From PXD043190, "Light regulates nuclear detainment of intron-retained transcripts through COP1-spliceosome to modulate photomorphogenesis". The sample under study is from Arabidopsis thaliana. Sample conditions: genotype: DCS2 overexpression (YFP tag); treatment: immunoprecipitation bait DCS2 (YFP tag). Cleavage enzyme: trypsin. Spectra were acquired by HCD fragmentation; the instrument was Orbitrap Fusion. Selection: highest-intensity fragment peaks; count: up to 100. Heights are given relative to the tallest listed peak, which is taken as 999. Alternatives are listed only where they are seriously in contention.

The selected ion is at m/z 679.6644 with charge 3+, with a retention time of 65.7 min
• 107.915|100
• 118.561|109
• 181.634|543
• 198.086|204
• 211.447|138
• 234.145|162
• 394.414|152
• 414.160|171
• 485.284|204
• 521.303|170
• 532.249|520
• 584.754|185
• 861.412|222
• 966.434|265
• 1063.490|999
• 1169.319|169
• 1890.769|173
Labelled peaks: y2 +SK at 234.145 | y9 at 966.434 | y10 +P at 1063.490 | y10(2+) at 532.249 | b9 at 861.412 | b3-H2O at 198.086 | int PSND at 414.160
Rank 1: GSALGM[+15.9949]VTQLPSNDETSVSK (confidence 90%)
Calculated monoisotopic mass: 2035.9732 Da | Explained intensity: 57% | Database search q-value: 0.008